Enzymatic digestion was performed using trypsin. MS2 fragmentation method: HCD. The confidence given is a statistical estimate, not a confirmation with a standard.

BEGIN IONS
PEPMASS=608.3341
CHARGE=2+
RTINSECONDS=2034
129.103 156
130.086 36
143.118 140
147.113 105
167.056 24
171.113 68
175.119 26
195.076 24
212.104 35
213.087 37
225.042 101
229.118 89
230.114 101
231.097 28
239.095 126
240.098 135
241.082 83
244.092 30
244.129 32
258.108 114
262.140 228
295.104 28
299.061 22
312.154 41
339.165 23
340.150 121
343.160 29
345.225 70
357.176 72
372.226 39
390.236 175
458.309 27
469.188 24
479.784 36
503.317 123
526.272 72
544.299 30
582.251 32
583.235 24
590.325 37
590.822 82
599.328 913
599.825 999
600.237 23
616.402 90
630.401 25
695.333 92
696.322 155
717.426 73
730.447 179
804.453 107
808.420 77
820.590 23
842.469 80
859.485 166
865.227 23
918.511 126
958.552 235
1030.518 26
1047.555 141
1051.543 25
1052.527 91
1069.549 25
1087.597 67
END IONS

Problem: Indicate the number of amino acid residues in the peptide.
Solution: It has 10 residues.

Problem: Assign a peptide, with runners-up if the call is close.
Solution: QEVQ[Deamidated]NLIKDK
Match probability: 0.98
Lower-ranked matches: -

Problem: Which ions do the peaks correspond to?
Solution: y1-H2O (129.10), y1-NH3 (130.09), y1 (147.11), int. EV (229.12), a2 (230.11), b2-H2O (240.10), b2-NH3 (241.08), int. Q[Deamidated]N (244.09), y2-H2O (244.13), b2 (258.11), y2 (262.14), b3-H2O (339.17), b3-NH3 (340.15), int. VQ[Deamidated]N (343.16), b3 (357.18), y3-H2O (372.23), y3 (390.24), b4-NH3 (469.19), y8^2 (479.78), y4 (503.32), b9-H2O^2 (526.27), y9^2 (544.30), b5-H2O (582.25), b5-NH3 (583.24), prec-H2O^2 (599.33), prec-NH3^2 (599.83), y5 (616.40), b6-H2O (695.33), b6-NH3 (696.32), y6 (730.45), b7-H2O (808.42), y7-NH3 (842.47), y7 (859.49), y8 (958.55), b9-H2O (1051.54), b9-NH3 (1052.53), b9 (1069.55), y9 (1087.60)

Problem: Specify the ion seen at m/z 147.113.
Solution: m/z 147.113, ion y1, the last residue (K), charge 1+.

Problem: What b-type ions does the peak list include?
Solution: b2, b3 and b9.

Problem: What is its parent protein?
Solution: Dihydropyrimidinase-related protein 3 (DPYSL3, Q14195), residues 150 to 159.